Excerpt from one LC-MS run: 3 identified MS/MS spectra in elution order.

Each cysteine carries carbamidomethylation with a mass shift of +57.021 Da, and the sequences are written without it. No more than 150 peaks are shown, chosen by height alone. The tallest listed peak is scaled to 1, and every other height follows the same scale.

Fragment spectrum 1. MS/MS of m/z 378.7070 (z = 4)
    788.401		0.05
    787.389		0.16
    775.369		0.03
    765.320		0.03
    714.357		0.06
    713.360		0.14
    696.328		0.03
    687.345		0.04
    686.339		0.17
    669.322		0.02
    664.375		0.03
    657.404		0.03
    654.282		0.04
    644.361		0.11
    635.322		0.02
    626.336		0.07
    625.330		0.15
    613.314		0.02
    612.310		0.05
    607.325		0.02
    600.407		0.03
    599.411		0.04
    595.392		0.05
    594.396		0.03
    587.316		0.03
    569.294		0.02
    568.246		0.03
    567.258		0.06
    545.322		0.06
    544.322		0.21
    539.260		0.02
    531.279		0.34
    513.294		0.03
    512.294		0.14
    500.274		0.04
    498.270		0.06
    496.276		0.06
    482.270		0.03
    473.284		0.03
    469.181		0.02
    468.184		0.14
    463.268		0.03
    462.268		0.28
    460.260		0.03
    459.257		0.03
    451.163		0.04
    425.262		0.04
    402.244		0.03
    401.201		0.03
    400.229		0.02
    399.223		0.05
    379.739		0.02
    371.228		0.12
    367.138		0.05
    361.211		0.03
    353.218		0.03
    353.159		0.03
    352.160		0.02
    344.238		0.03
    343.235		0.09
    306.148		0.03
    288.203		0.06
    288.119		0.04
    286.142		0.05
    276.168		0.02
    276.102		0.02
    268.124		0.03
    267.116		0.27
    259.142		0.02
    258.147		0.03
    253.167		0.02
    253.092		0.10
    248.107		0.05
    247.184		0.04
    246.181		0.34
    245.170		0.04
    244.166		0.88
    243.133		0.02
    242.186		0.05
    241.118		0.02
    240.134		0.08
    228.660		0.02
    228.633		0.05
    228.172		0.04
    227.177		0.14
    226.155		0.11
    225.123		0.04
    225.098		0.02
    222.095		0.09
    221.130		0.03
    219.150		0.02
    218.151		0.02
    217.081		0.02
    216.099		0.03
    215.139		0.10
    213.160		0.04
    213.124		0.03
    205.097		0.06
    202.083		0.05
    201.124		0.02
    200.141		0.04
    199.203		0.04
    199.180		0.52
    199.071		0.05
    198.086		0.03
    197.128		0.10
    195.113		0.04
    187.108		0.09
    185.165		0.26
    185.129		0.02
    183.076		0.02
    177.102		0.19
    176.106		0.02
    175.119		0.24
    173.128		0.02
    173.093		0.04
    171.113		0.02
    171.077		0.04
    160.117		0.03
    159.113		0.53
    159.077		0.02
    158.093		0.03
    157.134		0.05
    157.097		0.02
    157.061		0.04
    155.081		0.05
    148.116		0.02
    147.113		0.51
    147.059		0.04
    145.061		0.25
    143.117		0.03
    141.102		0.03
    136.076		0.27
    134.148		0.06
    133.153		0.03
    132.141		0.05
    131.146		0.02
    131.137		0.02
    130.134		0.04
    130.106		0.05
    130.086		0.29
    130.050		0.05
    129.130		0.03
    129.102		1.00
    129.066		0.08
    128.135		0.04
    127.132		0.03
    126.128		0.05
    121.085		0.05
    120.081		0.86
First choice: IKEIESVTNHDVK
ID confidence: 0.90
Intensity explained: 22%; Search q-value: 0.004; Order not shown by the fragments: I1-K2, I4-V7
Ion assignments:
129.102	y1-H2O
130.086	y1-NH3
147.113	y1
148.116	y1 isotope
228.172	y2-H2O
242.186	b2
246.181	y2
247.184	y2 isotope
343.235	a3
344.238	a3 isotope
353.218	b3-H2O
361.211	y3
371.228	b3
498.270	y4
612.310	y5
613.314	y5 isotope
696.328	y6-NH3
713.360	y6
714.357	y6 isotope

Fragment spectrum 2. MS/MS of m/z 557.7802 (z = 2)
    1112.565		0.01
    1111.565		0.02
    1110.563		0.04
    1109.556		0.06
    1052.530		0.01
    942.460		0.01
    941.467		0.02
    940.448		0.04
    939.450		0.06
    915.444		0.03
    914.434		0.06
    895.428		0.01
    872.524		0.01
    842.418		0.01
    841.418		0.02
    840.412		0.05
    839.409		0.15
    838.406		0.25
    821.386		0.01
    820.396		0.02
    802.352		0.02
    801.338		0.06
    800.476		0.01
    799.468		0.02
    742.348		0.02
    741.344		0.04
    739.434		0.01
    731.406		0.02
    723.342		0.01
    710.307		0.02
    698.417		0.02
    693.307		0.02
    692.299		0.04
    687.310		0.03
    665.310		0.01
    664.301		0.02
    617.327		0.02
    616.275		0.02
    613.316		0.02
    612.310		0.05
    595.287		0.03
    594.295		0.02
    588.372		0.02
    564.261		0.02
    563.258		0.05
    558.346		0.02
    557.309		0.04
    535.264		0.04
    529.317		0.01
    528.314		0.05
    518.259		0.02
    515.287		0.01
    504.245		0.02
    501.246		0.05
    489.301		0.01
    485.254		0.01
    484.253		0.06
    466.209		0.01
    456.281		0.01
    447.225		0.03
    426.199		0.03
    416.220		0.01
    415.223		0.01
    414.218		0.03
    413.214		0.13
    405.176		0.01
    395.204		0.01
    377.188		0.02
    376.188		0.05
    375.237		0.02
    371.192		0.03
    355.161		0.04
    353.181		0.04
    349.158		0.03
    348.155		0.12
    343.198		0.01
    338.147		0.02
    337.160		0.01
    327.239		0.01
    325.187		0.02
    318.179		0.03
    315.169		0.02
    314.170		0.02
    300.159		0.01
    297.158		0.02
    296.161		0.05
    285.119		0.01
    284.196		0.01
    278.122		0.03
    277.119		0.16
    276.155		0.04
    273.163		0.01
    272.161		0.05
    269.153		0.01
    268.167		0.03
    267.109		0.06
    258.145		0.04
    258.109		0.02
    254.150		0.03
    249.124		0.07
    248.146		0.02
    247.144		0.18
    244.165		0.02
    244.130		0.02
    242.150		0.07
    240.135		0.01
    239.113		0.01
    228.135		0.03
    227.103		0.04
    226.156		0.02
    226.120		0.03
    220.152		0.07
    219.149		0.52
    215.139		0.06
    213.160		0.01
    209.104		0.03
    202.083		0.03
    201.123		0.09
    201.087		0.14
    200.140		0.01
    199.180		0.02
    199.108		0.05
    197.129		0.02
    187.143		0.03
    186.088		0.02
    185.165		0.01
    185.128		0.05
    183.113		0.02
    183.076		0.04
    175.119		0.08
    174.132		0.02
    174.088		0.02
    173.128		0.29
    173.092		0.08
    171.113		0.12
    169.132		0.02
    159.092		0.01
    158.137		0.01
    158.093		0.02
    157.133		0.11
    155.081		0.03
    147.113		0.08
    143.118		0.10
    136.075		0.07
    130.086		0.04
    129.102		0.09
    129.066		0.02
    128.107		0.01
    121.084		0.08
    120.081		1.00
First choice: SILNADYYR
ID confidence: 0.85
Intensity explained: 11%; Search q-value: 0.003; Order not shown by the fragments: S1-I2, L3-N4
Ion assignments:
136.075	imm(Y)
158.093	y1-NH3
173.128	a2
174.132	a2 isotope
175.119	y1
183.113	b2-H2O
201.123	b2
501.246	y3
616.275	y4
687.310	y5
914.434	y7
915.444	y7 isotope
Probable co-eluting peptide: VFEAIGLTPEQAHEK (3+, m/z 556.96): y1 147.113, b2 247.144, y2 276.155, b3 376.188, y3 413.214, b4 447.225, y4 484.253, y5 612.310, b6 617.327, y7 838.406, y8 939.450, y9 1052.530, y10 1109.556

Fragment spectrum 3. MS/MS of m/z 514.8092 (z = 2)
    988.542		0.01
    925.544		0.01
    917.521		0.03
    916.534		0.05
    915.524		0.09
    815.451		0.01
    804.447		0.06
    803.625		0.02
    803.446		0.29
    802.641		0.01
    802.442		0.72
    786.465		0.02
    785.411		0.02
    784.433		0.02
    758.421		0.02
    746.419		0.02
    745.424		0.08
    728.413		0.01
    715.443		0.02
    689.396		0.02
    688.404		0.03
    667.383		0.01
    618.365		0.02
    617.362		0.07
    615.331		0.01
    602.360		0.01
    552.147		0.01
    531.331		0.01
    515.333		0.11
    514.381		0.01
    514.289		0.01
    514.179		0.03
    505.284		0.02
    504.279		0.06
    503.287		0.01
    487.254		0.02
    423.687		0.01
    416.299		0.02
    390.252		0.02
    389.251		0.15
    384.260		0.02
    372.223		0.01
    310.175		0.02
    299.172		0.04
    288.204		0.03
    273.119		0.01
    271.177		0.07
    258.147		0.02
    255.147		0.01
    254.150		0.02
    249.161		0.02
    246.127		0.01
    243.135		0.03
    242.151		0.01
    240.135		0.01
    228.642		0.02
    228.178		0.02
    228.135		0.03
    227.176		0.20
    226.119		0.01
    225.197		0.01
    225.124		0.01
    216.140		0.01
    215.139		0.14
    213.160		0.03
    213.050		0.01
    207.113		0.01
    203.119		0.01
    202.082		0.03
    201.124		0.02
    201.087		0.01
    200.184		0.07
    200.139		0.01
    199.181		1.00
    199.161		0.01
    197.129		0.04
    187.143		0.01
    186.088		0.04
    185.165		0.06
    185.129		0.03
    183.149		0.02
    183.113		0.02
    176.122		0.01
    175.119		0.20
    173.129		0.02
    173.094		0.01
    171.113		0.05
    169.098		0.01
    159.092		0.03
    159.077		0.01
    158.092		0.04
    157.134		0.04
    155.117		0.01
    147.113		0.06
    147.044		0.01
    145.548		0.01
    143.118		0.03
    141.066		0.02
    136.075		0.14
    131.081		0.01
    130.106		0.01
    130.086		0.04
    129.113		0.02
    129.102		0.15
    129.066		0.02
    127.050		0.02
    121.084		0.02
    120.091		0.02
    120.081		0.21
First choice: LLGGAIDTLR
ID confidence: 0.99
Intensity explained: 69%; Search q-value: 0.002; Order not shown by the fragments: none
Ion assignments:
129.066	internal-GA
129.113	imm(R)
143.118	internal-LG-CO
157.134	internal-AI-CO
158.092	y1-NH3
171.113	internal-LG
175.119	y1
176.122	y1 isotope
185.129	internal-AI
186.088	internal-GGA
187.143	internal-TL-CO
197.129	internal-TL-H2O
199.181	a2
200.184	a2 isotope
215.139	internal-TL
227.176	b2
228.135	internal-LGG
228.178	b2 isotope
242.151	internal-GAI
271.177	y2-NH3
288.204	y2
299.172	internal-LGGA
372.223	y3-NH3
389.251	y3
390.252	y3 isotope
487.254	y4-NH3
504.279	y4
505.284	y4 isotope
617.362	y5
618.365	y5 isotope
688.404	y6
745.424	y7
784.433	y8-H2O
785.411	y8-NH3
802.442	y8
803.446	y8 isotope
804.447	y8 2nd isotope
915.524	y9
916.534	y9 isotope

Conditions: Cleavage enzyme: trypsin. Fragmentation by HCD; spectra measured on Q Exactive HF.